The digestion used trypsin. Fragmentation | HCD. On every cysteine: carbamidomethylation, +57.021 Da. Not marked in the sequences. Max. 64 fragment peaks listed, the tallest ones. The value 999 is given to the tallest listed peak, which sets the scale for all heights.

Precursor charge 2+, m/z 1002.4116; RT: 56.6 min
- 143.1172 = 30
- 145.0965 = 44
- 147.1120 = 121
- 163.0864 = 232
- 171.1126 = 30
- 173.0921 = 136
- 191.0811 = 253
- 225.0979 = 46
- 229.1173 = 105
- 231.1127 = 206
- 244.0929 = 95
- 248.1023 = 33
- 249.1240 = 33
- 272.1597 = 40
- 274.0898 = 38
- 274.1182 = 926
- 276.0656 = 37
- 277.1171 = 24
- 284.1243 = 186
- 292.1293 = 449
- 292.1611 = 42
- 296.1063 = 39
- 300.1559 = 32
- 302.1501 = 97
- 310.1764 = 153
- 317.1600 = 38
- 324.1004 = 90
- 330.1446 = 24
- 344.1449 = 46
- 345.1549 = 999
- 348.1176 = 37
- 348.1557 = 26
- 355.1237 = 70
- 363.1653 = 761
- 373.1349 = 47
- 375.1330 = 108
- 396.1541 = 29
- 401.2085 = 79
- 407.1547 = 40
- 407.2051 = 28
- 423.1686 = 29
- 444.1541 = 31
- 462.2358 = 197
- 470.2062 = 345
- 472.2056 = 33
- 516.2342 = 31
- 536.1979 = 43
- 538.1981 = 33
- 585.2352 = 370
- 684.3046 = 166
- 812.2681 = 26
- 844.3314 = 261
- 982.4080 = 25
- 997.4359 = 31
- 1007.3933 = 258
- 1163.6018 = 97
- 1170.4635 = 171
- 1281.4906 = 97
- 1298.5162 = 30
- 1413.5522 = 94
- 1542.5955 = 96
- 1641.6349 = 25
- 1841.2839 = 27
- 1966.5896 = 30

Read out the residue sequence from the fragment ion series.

Neutral mass 2002.809 Da (precursor m/z 1002.4116, 2+).

y-ion series, C-terminus onward, starting at 19.018 (water plus a proton):
y1 147.1120: +128.0942 = K
y2 310.1764: +163.0644 = Y
y3 470.2062: +160.0298 = C(+57.02)
y4 585.2352: +115.0290 = D
y5 684.3046: +99.0694 = V
y6 844.3314: +160.0268 = C(+57.02)
y7 1007.3933: +163.0619 = Y
y8 1170.4635: +163.0702 = Y
y9 1298.5162: +128.0527 = Q
y10 1413.5522: +115.0360 = D
y11 1542.5955: +129.0433 = E
How far from the last y ion to MH+? 461.22 = a gap, left open

Series: b; read from: N-terminus; start: a proton (1.007):
b1 191.0811: +190.0738 = F with the terminal +43.01
b2 292.1293: +101.0482 = T
b3 363.1653: +71.0360 = A
b4 462.2358: +99.0705 = V
b? 997.4359: +535.2001 = a gap, left open

Sequence matched: [Carbamyl]-FTAVEDQYYCVDCYK (theoretical mass 2002.808 Da).

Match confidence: 99%
Peak labels: 147.1120 is y(1)+, 310.1764 is y(2)+, 470.2062 is y(3)+, 585.2352 is y(4)+, 684.3046 is y(5)+, 844.3314 is y(6)+, 1007.3933 is y(7)+, 1170.4635 is y(8)+, 1298.5162 is y(9)+, 1413.5522 is y(10)+, 1542.5955 is y(11)+, 1641.6349 is y(12)+, 191.0811 is b(1)+, 292.1293 is b(2)+, 363.1653 is b(3)+, 462.2358 is b(4)+, 997.4359 is b(8)+, 1281.4906 is y(9)-NH3+, 274.1182 is b(2)-H2O+, 345.1549 is b(3)-H2O+, 163.0864 is a(1)+, 143.1172 is AV-CO internal, 145.0965 is TA-CO internal, 171.1126 is AV internal, 173.0921 is TA internal, 229.1173 is VE internal, 244.0929 is DQ internal, 272.1597 is TAV internal, 276.0656 is DC internal, 296.1063 is YC-CO internal, 300.1559 is AVE internal, 324.1004 is YC internal, 344.1449 is VED internal, 355.1237 is EDQ-H2O internal, 373.1349 is EDQ internal, 375.1330 is CVD internal, 407.1547 is DQY internal, 423.1686 is YCV internal, 472.2056 is VEDQ internal, 536.1979 is EDQY internal, 538.1981 is YCVD internal